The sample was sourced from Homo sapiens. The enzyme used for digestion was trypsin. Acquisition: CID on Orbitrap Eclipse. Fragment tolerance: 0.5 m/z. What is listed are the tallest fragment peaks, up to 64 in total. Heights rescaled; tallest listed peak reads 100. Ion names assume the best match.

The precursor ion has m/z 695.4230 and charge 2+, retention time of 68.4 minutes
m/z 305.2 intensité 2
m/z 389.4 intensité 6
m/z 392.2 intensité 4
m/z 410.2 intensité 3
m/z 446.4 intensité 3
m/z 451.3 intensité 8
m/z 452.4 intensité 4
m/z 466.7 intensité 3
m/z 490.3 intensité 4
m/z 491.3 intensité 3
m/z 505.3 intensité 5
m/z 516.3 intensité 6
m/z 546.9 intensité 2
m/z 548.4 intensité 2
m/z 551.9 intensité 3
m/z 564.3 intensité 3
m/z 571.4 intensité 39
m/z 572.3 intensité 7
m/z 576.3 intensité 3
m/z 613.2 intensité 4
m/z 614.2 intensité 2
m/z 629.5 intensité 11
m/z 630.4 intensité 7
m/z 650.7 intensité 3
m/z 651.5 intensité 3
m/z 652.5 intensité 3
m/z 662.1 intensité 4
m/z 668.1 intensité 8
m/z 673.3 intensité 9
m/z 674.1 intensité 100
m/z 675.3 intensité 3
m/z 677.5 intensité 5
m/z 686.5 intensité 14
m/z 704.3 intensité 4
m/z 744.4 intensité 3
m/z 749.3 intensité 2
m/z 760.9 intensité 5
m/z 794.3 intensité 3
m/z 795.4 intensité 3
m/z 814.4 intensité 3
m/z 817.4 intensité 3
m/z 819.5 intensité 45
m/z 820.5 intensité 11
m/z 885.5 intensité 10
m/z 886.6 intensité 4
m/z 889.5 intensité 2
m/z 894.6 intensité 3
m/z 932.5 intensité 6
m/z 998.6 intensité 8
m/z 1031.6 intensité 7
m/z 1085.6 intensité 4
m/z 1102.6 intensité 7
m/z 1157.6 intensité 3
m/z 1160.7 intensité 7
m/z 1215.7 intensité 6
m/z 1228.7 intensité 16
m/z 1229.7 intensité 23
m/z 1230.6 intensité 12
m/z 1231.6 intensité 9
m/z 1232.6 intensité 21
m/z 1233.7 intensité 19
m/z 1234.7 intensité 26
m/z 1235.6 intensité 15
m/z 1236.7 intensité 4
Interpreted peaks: 392.2 is b1, 505.3 is b2, 548.4 is a3, 571.4 is y5, 572.3 is y5 13C, 576.3 is b3, 814.4 is y7, 819.5 is b5, 820.5 is b5 13C, 885.5 is y8, 886.6 is y8 13C, 932.5 is b6, 998.6 is y9, 1031.6 is b7, 1085.6 is b8-NH3, 1102.6 is b8, 1215.7 is b9
Rank 1: (+304.21)-SIAQDIVALR
Confidence: 99%
Mods: a TMTpro tag on the N-terminus
Calculated mass: 1388.8312 Da
Precursor error: +0.2 ppm
Explained intensity: 30%
Backbone bonds with an ion: 8 of 9
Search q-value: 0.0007
Protein: Retinol-binding protein 3 (RBP3, P10745)
Location: 925-934
Observed mass: 1388.831 Da
Cleavage: one end was not made by the enzyme